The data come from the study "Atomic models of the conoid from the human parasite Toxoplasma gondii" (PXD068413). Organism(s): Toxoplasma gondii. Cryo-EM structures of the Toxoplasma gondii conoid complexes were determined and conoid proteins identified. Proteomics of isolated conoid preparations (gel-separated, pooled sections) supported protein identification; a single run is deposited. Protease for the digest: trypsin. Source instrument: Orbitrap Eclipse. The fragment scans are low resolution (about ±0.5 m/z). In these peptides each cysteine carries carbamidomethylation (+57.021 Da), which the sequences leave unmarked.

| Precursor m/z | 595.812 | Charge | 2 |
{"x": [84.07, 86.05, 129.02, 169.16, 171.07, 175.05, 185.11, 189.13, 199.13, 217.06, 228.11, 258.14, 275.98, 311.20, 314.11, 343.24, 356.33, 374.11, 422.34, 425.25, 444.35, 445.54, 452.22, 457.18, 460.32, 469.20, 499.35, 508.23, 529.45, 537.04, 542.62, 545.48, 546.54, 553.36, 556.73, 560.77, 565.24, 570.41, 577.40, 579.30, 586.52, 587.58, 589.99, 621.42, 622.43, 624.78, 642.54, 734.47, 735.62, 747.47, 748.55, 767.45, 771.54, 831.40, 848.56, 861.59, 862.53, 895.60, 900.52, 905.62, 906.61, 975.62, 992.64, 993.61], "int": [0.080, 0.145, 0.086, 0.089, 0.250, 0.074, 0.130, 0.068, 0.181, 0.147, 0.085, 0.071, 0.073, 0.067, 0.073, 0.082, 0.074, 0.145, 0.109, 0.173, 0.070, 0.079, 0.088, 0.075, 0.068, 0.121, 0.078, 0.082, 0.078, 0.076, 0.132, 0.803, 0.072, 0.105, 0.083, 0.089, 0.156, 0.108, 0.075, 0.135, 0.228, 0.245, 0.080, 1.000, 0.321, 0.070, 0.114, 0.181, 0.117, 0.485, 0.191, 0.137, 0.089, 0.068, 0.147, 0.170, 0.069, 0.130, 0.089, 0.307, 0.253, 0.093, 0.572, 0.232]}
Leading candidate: TPSGNLPVYSR (secure, 99%)
Modifications: none
Monoisotopic mass: 1189.6091 Da
Backbone bonds with an ion: 8 of 10
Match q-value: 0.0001
From protein: Large ribosomal subunit protein mL49 (TGME49_246000, A0A125YX92)
Location: 240-250
Measured neutral mass: 1189.609 Da
Order not shown by the fragments: P7-V8, Y9-S10
Fragment assignments:
mz,ion
86.05,imm(L/I)
175.05,y(1)+
199.13,b(2)+
258.14,a(3)+
311.20,y(5)++
343.24,b(4)+
425.25,y(3)+
444.35,y(8)-H2O++
457.18,b(5)+
545.48,y(10)++
553.36,b(6)-NH3+
570.41,b(6)+
621.42,y(5)+
622.43,y(5)+ M+1
734.47,y(6)+
848.56,y(7)+
905.62,y(8)+
992.64,y(9)+
993.61,y(9)+ M+1